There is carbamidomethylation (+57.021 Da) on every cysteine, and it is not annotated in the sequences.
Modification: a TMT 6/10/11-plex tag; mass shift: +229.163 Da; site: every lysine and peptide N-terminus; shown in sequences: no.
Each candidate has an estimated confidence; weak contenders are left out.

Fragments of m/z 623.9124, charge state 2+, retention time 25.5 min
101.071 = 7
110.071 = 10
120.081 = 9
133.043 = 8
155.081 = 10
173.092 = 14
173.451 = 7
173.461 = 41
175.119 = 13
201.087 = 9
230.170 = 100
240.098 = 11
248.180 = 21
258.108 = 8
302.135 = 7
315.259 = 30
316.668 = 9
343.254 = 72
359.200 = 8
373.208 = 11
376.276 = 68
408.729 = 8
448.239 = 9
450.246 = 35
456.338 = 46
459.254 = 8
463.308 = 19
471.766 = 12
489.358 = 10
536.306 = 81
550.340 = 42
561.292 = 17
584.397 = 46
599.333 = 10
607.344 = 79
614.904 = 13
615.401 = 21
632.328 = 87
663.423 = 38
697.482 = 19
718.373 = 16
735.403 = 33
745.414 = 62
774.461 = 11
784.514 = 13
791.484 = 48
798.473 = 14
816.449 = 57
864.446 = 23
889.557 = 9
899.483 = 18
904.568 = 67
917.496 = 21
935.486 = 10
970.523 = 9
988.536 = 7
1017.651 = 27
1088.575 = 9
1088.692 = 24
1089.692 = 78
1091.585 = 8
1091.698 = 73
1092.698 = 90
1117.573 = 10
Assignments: {"y1 +K": 376.28, "y2 +S": 463.31, "y3 +S": 550.34, "y4 +L": 663.42, "y5 +Q": 791.48, "y6 +L": 904.57, "b1 +L": 343.25, "b2 +L": 456.34, "b3 +Q": 584.40, "b4 +L": 697.48, "b5 +S": 784.51, "y5-NH3": 774.46, "a1": 315.26, "precursor-H2O++": 614.90, "precursor-NH3++": 615.40, "imm Q": 101.07, "intact tag": 230.17}
Possible peptides:
* LLQLSSK [0.99]
Formula: C51[13C]8H105N11[15N]2O15; Theoretical neutral mass: 1245.8062 Da; Error: +3.2 ppm; Matched intensity: 36%; Cleavages seen: 6 of 6

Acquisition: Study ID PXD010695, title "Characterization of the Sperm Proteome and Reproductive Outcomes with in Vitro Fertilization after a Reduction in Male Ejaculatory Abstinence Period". Sampled organism(s): Homo sapiens. Sperm proteins digested with trypsin; label-free LC-MS/MS proteomics and analysis of lysine modifications (trimethyl, butyryl, propionyl, malonyl). Sample conditions: material: sperm from semen; clinical group: normal. enzyme=trypsin. Data were collected with HCD fragmentation on Orbitrap Fusion.